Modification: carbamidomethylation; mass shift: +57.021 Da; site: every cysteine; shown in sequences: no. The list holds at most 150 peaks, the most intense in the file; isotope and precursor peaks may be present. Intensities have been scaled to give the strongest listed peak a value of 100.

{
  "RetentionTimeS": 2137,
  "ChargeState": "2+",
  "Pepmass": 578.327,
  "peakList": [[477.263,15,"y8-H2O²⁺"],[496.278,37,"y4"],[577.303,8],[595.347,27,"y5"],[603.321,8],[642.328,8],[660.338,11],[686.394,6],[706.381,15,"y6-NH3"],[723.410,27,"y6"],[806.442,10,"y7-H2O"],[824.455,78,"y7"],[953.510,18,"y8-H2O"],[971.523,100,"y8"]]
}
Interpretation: ALFTQVTTKF
Match confidence: 99%
Calculated mass: 1154.6336 Da
Cleavages seen: 5 of 9

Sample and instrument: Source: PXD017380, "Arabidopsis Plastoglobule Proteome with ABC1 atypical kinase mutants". Source species: Arabidopsis thaliana. Recorded for this sample: strain: Col-0; time: 2.5 weeks growth; medium: soil, 16 hour photoperiod. Protein cleavage by trypsin. What were the spectra measured on? Q Exactive.